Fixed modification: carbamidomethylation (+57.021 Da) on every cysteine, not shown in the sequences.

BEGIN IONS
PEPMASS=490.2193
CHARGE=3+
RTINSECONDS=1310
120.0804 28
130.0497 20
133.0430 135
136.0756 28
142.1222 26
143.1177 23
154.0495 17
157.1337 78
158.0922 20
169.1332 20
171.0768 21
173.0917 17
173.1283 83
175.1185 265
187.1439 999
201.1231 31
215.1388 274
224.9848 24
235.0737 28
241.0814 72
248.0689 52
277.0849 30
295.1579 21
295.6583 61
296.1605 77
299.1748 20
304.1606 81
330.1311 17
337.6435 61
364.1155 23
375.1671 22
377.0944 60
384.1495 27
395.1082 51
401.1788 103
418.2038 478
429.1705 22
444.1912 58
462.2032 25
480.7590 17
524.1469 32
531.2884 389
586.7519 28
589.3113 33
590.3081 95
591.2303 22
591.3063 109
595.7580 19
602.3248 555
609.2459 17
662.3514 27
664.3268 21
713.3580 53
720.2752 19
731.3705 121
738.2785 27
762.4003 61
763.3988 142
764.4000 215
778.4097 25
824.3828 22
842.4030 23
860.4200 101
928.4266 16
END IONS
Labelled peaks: y1 175.12, y2 304.16, y3 418.20, y4 531.29, y5 602.32, y6 731.37, b2 215.14, b3 375.17, b4 462.20, b6 738.28, y1-17 158.09, y3-17 401.18, y6-18 713.36, y7-18 842.40, b4-18 444.19, b5-18 591.23, b6-18 720.28, a2 187.14, internal SM(ox) 235.07, internal CS 248.07, internal M(ox)E 277.08, internal EEA 330.13, internal SM(ox)E 364.12, internal CSM(ox)E 524.15, imm. C(cam) 133.04
Interpretation: TLCSM(ox)EEAINER (confidence 0.99)
Modified residues: oxidation on M5 | Chemical formula: C57H97N17O24S2 | Mass error: +1.8 ppm | Share of listed intensity explained: 68% | Neutral mass: 1467.636 Da | Residues the ladder does not order: T1-L2, M5-E6

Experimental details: Species of origin: Homo sapiens. The sample: material: urine; clinical group: healthy; extract: protein fraction (ultrafiltration retentate, digested); fraction: fraction 3-5; method: LC-MS/MS, Q Exactive. Peptide fragmentation: HCD.